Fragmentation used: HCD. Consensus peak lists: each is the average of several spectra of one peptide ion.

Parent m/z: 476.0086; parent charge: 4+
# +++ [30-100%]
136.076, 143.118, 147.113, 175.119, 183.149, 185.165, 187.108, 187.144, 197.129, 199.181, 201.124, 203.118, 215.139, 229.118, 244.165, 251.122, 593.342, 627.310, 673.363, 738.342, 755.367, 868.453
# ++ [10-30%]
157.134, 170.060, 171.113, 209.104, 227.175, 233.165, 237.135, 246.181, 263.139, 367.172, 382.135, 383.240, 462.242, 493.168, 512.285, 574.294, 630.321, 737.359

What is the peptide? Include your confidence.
{"LIAHGTPTEILQDEHVK": "99%"}

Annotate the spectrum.
y1 (147.113); y2 (246.181); y3 (383.240); y4 (512.285); y5 (627.310); y6 (755.367); y7 (868.453); b2 (227.175); b6 (593.342); y6-H2O (737.359); y6-NH3 (738.342); a2 (199.181); int. AHGT (367.172); int. DEH (382.135)

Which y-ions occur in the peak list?
y1, y2, y3, y4, y5, y6 and y7.

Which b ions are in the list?
b2 and b6.